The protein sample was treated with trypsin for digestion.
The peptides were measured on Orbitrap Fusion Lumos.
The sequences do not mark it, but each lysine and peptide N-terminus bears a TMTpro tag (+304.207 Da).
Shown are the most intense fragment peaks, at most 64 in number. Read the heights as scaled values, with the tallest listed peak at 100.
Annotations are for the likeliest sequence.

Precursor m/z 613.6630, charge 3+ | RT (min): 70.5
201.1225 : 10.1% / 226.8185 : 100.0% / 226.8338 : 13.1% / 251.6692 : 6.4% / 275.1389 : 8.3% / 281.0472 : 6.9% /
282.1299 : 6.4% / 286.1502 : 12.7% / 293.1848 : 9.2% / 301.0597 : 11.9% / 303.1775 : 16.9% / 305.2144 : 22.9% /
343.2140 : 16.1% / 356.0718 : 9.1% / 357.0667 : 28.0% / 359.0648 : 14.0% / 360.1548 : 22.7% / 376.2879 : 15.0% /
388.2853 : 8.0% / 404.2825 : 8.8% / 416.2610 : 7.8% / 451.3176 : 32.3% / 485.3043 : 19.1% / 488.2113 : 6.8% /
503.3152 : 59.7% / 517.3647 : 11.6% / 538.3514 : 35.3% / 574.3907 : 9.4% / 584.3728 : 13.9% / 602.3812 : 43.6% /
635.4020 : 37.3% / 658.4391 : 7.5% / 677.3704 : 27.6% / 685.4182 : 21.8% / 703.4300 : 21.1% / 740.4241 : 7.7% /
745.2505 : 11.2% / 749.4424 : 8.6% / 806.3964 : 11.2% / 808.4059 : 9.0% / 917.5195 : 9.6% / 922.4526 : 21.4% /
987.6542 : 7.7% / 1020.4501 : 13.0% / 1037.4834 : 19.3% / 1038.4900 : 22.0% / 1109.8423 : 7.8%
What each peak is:
303.1775,y2
416.2610,y3
677.3704,y5
808.4059,y6
922.4526,y7
1037.4834,y8
503.3152,b2
602.3812,b3
703.4300,b4
917.5195,b6
286.1502,y2-17
1020.4501,y8-17
485.3043,b2-18
584.3728,b3-18
685.4182,b4-18
574.3907,a3
305.2144,cleaved tag
1038.4900,y8 13C
Suggested sequence: PTVTVDNMNFIQR
How sure: 99%
Not ruled out: none found
Modified residues: only the fixed ones
Chemical formula: C74[13C]7H132N20[15N]2O24S
Monoisotopic mass: 1837.9681 Da
Matched intensity: 44%
Bonds covered: 9 of 12
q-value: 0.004
Organism: Bdellovibrio bacteriovorus
Peptide ends: one end was not made by the enzyme
Order taken from the database: P1-T2, N9-F10, Q12-R13